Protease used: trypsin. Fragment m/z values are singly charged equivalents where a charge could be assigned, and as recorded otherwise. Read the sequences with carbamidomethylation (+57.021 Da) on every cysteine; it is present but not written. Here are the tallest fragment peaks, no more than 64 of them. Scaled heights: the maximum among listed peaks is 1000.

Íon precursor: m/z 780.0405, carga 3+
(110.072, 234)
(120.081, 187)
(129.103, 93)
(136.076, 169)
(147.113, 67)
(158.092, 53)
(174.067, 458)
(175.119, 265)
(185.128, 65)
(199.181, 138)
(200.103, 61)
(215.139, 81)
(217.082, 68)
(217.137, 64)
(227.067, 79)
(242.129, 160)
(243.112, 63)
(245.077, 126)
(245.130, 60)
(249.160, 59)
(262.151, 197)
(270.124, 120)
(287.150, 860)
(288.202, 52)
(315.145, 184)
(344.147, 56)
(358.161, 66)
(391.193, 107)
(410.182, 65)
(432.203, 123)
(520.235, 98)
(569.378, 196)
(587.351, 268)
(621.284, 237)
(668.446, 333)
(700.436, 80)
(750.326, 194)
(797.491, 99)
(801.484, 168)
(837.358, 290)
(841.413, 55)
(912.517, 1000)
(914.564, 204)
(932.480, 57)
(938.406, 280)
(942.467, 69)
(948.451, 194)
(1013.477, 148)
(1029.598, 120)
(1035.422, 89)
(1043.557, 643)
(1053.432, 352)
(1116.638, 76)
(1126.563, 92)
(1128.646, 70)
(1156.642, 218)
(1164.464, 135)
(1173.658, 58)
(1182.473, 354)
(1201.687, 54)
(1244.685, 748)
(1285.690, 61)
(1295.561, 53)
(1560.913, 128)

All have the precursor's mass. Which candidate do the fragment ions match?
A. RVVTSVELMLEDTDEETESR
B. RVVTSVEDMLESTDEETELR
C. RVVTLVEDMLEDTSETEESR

C. Matched b and y ions by option: 6 for A, 2 for B and 18 for C.

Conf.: 0.99
Marked peaks: 120.08: b2-NH3 2+; 158.09: y1-NH3; 175.12: y1; 215.14: internal TL; 217.08: internal DT; 217.14: internal ML-CO; 227.07: internal ED-H2O; 245.08: internal ED; 245.13: internal ML; 262.15: y2; 344.15: internal VED; 358.16: internal LED; 391.19: y3; 410.18: y7-H2O 2+; 520.24: y4; 569.38: b5; 621.28: y5; 668.45: b6; 750.33: y6; 797.49: b7; 837.36: y7; 912.52: b8; 938.41: y8; 1035.42: y9-H2O; 1043.56: b9; 1053.43: y9; 1128.65: a10; 1156.64: b10; 1164.46: y10-H2O; 1182.47: y10; 1285.69: b11; 1295.56: y11